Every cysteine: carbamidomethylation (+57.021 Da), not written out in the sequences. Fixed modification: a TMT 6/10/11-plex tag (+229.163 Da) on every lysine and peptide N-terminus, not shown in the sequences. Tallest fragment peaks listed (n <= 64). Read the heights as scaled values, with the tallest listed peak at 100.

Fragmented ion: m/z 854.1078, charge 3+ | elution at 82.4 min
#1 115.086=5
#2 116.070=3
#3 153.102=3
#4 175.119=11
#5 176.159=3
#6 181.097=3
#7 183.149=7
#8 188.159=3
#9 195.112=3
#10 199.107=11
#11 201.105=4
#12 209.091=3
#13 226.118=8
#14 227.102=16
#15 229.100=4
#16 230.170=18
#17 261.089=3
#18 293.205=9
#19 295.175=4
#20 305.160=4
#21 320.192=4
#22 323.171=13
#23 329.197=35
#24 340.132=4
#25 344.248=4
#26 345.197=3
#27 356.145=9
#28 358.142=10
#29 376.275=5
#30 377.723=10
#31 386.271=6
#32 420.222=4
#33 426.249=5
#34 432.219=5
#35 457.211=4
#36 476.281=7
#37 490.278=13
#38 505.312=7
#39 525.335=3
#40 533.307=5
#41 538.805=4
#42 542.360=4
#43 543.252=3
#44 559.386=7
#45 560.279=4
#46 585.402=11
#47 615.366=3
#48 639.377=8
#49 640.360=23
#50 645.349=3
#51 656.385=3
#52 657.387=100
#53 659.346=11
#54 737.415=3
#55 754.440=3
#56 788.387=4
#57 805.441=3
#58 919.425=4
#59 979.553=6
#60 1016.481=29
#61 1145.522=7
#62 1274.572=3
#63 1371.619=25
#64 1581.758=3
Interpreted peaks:
657.387 → b4
329.197 → b4²⁺
1016.481 → y9
1371.619 → y12
640.360 → b4-NH3
230.170 → cleaved tag
227.102 → int. PE
490.278 → b7²⁺
323.171 → int. PPQ
175.119 → y1
659.346 → y6
199.107 → int. PE-CO
377.723 → b5²⁺
358.142 → int. EPM
356.145 → int. PEE
226.118 → int. PQ
639.377 → b4-H2O
1145.522 → y10
979.553 → b7
386.271 → b1
426.249 → b6²⁺
533.307 → int. PPQPL
432.219 → y4
560.279 → y5
788.387 → y7
229.100 → int. PM
340.132 → int. EPM-H2O
201.105 → int. PM-CO
538.805 → b8²⁺
420.222 → int. PPQP
457.211 → int. PMEV
919.425 → y8
320.192 → b4-H2O²⁺
542.360 → b3
754.440 → b5
1581.758 → y14
261.089 → int. ME
525.335 → b3-NH3
195.112 → int. PP
1274.572 → y11
737.415 → b5-NH3
209.091 → int. PE-H2O
543.252 → y5-NH3
Proposed peptides:
1. RVGDPPQPLPEEPMEVQGAER [99%]
PTMs: only the fixed ones
Calculated mass: 2559.2954 Da
Error: +2.4 ppm
Matched intensity: 82%
Source protein: Large proline-rich protein BAG6 (BAG6, P46379)
Residues: 942-962
Species: Homo sapiens
Observed mass: 2559.302 Da
Order not shown by the fragments: V2-G3, G18-E20

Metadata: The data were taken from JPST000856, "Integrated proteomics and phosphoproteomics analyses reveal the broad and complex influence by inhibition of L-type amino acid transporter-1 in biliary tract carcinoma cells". The analysed material came from Homo sapiens. Sample conditions: strain: KKU-100; material: biliary tract cancer cells; extract: whole proteome. The protease here was trypsin. Spectra were acquired on Q Exactive.